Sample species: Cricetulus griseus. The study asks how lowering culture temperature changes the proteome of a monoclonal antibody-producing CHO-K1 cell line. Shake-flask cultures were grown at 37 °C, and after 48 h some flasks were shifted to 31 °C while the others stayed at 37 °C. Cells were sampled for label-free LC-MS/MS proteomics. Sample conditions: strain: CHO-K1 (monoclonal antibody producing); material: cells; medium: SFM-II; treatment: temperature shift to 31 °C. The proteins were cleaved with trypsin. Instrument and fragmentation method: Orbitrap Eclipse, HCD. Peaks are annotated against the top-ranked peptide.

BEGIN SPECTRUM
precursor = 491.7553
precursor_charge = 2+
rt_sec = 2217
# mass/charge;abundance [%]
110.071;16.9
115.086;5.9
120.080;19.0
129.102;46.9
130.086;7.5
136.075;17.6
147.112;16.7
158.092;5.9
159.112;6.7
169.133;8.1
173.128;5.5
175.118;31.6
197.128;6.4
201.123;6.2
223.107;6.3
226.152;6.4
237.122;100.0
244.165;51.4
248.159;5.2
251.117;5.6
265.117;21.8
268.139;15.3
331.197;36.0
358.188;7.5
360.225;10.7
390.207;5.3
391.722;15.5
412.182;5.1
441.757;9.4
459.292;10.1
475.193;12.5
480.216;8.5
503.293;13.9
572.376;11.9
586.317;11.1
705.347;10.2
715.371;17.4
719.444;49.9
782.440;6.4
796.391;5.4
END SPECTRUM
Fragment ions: 158.092 (y1-NH3), 175.118 (y1), 268.139 (b2), 358.188 (y7^2), 390.207 (y4), 480.216 (b4), 503.293 (y5), 715.371 (y7)
Best match: (-17.03)-QRPDLGSAR
P(correct): 99%
PTMs: cyclisation to pyroglutamate on the N-terminus; Elemental formula: C40H67N15O14; Share of listed intensity explained: 16%; Bonds covered: 4 of 8; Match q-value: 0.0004
Likely also present: TYFLKPSK [z=2] - 147.112 (y1), 265.117 (b2), 331.197 (y3), 412.182 (b3), 459.292 (y4), 572.376 (y5), 719.444 (y6)